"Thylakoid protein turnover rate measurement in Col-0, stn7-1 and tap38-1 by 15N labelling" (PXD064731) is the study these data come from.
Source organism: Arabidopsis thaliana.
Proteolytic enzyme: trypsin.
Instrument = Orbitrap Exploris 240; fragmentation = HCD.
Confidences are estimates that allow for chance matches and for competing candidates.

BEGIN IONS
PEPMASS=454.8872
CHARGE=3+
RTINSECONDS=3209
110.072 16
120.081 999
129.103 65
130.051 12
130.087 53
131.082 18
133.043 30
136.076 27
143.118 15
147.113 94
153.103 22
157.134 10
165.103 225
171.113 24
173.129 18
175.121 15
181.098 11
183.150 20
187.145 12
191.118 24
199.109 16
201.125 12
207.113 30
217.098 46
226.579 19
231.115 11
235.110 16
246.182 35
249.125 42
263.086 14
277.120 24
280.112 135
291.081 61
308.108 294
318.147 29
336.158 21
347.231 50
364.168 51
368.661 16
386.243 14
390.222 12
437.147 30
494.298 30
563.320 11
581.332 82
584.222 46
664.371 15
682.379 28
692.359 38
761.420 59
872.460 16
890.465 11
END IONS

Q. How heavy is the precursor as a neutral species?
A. A neutral mass of 1361.640 Da follows from (m/z − 1.00728) × 3.

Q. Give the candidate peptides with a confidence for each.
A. {"FC[Carbamidomethyl]FEPTSFTVK": "99%"}

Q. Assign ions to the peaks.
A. imm F 120.081, y1-H2O 129.103, y1-NH3 130.087, imm C(cam) 133.043, y1 147.113, internal PT-CO 171.113, internal TV-CO 173.129, internal PT-H2O 181.098, internal PT 199.109, internal TV 201.125, internal SF-CO 207.113, internal SF-H2O 217.098, internal FT-H2O 231.115, internal SF 235.110, y2 246.182, internal FT 249.125, internal FE 277.120, a2 280.112, b2 308.108, internal TSF-H2O 318.147, internal TSF 336.158, y3 347.231, y7++ 390.222, internal C[Carbamidomethyl]FE 437.147, y4 494.298, y5-H2O 563.320, y5 581.332, b4 584.222, y6-H2O 664.371, y6 682.379, y7-H2O 761.420, y8-H2O 890.465

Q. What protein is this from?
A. Oxygen-evolving enhancer protein 1-1, chloroplastic (PSBO1, P23321), residues 136 to 146 (shared; other genes: 5).